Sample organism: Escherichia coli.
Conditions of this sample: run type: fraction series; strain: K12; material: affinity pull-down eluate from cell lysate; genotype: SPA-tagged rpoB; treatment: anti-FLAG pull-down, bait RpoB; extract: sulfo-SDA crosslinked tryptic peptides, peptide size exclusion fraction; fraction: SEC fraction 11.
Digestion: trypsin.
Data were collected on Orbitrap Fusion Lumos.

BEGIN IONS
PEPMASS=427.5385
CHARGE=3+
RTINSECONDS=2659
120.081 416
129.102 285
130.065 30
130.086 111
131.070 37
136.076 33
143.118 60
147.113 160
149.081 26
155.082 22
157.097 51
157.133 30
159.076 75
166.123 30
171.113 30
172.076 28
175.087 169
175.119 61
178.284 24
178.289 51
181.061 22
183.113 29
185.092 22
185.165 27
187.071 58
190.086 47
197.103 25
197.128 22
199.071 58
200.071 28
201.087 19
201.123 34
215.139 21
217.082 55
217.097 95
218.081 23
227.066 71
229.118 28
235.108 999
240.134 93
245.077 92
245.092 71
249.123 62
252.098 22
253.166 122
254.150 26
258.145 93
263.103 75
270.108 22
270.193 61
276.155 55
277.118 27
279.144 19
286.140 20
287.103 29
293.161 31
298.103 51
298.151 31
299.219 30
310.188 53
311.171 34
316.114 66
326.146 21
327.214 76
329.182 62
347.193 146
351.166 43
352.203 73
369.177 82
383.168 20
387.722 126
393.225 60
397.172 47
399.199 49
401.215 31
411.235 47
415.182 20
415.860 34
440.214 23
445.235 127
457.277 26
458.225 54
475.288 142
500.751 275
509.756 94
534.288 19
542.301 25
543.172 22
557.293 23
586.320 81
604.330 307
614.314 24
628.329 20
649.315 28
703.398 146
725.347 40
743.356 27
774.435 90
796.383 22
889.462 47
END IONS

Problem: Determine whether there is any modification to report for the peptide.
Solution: No reportable modification.

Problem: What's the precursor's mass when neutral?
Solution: Applying (m/z − 1.00728) × 3 yields 1279.594 Da.

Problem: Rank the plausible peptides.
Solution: {"DFEDAVEKAEK": 0.99}

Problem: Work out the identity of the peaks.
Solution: imm(F) (120.081), y1-H2O (129.102), y1-NH3 (130.086), AV-CO internal (143.118), y1 (147.113), DA-CO internal (159.076), AV internal (171.113), DA internal (187.071), AE internal (201.087), VE-CO internal (201.123), ED-CO internal (217.082), ED-H2O internal (227.066), VE internal (229.118), a2 (235.108), ED internal (245.077), b2-H2O (245.092), FE-CO internal (249.123), y2-H2O (258.145), b2 (263.103), y2 (276.155), FE internal (277.118), DAV internal (286.140), EDA-H2O internal (298.103), EDA internal (316.114), y3-H2O (329.182), y3 (347.193), y6 2+ (352.203), y7 2+ (387.722), EDAV internal (415.182), y8 2+ (445.235), y4-H2O (457.277), EKAE internal (458.225), y4 (475.288), y9-H2O 2+ (500.751), y9 2+ (509.756), y5-H2O (586.320), y5 (604.330), y6 (703.398), y7 (774.435), y8 (889.462)

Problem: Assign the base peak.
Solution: m/z: 235.108 | Ion: a2 | Description: the first 2 residues (DF), charge 1+, minus CO

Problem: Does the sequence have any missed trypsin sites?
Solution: The chain stayed uncut after K8, which makes 1.

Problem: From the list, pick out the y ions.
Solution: y1, y2, y3, y4, y5, y6, y7, y8 and y9.

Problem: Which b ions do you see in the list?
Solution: b2.